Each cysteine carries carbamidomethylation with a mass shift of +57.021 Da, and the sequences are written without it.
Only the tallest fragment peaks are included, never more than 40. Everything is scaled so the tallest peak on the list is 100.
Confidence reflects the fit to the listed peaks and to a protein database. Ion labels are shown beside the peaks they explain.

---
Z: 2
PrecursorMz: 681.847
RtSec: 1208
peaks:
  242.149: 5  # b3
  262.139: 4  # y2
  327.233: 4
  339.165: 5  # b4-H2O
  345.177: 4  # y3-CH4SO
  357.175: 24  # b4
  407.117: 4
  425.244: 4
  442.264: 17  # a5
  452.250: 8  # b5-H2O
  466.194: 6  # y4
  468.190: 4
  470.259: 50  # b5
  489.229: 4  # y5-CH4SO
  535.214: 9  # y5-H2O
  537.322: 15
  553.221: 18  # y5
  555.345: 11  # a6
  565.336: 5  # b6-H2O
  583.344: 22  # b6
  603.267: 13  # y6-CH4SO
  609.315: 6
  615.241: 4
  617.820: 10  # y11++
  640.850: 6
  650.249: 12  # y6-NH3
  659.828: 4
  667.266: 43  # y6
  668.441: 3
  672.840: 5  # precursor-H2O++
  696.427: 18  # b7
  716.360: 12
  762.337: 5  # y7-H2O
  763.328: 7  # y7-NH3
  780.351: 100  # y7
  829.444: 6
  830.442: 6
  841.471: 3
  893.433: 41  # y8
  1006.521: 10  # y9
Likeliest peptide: GALDLILNSGM[+15.9949]DK
Confidence in the match: confident
Lower-ranked matches: none close
Theoretical neutral mass: 1361.6861 Da
Intensity explained: 85%
Bond coverage: 9 of 12
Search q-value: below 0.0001
Precursor neutral mass: 1361.679 Da

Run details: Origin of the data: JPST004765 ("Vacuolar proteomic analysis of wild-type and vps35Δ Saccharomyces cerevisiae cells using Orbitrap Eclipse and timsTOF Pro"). Sample species: Saccharomyces cerevisiae. Label-free proteomics of vacuoles isolated from wild-type and vps35Δ (retromer-deficient) Saccharomyces cerevisiae BY4741 cells harvested at stationary phase. The aim is to identify retromer cargoes that accumulate on vacuoles when retromer fails and that promote vacuolar membrane curvature linked to lipid droplet degradation. Conditions of this sample: strain: BY4741; material: isolated vacuoles; genotype: wild type; time: stationary phase. Digested with trypsin.